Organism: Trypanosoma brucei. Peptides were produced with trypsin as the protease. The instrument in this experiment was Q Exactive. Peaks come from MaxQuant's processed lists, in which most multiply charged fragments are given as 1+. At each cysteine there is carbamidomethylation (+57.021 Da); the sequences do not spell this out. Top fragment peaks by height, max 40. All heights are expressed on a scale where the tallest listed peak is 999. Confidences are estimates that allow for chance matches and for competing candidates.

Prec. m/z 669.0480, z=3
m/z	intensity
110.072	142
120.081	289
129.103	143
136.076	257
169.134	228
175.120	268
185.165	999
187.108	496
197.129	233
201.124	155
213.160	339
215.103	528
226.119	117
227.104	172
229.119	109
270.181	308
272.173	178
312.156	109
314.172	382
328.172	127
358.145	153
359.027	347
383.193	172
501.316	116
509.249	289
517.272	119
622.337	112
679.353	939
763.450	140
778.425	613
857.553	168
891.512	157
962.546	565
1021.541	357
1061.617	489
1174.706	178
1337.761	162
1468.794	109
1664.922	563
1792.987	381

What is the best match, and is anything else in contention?
1. LVGAPVMYLVAQYVTKPR: 0.99

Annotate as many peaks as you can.
136.08 [imm. Y]; 169.13 [PV-CO internal]; 175.12 [y1+]; 185.17 [a2+]; 197.13 [PV internal]; 201.12 [VT internal]; 213.16 [b2+]; 226.12 [GAP internal]; 270.18 [b3+]; 272.17 [y2+]; 328.17 [PVM internal]; 501.32 [y4+]; 763.45 [y6+]; 891.51 [y7+]; 962.55 [y8+]; 1061.62 [y9+]; 1174.71 [y10+]; 1337.76 [y11+]; 1468.79 [y12+]; 1664.92 [y14+]; 1792.99 [y16+]